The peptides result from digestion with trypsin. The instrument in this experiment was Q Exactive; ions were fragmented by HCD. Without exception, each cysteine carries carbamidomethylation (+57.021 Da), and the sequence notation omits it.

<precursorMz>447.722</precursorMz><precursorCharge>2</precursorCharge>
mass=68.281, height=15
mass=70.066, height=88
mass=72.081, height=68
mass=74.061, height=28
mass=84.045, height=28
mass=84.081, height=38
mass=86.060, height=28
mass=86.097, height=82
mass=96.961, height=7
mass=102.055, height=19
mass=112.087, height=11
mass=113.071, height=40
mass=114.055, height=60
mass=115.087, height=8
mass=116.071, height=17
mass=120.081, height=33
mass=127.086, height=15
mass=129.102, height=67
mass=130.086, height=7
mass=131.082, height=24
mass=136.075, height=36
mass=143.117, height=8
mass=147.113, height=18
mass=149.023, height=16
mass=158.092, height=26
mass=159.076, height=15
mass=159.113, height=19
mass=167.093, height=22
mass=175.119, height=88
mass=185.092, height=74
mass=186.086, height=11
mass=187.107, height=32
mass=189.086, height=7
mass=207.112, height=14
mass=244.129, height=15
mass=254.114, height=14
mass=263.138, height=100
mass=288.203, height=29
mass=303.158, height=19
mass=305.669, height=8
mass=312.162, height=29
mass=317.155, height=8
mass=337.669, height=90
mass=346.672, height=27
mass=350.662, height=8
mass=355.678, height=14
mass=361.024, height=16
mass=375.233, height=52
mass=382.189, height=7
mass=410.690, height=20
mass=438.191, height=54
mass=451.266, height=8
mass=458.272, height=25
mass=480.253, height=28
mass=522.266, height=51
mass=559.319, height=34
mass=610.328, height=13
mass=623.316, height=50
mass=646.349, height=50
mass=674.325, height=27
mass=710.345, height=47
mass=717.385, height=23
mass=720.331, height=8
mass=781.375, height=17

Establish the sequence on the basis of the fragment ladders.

At charge 2+, a precursor m/z of 447.722 gives a neutral mass of 893.429 Da.

y ions, from the C-terminus, starting at water plus a proton (19.018):
y1 175.119: +156.101 = R
y2 288.203: +113.084 = L/I
y3 375.233: +87.030 = S
y4 522.266: +147.033 = M(+15.99)
y5 623.316: +101.050 = T
y6 710.345: +87.029 = S
y7 781.375: +71.030 = A
Taking the last y ion from MH+ leaves 113.06 = A with the terminal +42.01

b fragments, read from the N-terminus, starting with one proton (1.007):
b1 114.055: +113.048 = A with the terminal +42.01
b2 185.092: +71.037 = A

[+42.0106]-AASTM[+15.9949]SIR matches; calculated mass 893.428 Da. The mass differences alone cannot distinguish L from I.

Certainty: 0.99
Fragment matches: 175.119 y1 +R, 288.203 y2 +I, 375.233 y3 +S, 522.266 y4 +M[+15.9949], 623.316 y5 +T, 312.162 y5++, 710.345 y6 +S, 355.678 y6++, 781.375 y7 +A, 114.055 b1 +[+42.0106]-A, 185.092 b2 +A, 158.092 y1-NH3, 458.272 y4-CH4SO, 559.319 y5-CH4SO, 303.158 y5-H2O++, 646.349 y6-CH4SO, 346.672 y6-H2O++, 717.385 y7-CH4SO, 382.189 y7-H2O++, 254.114 b3-H2O, 86.060 a1, 244.129 a3, 74.061 imm(T), 86.097 imm(L/I), 112.087 imm(R-NH3)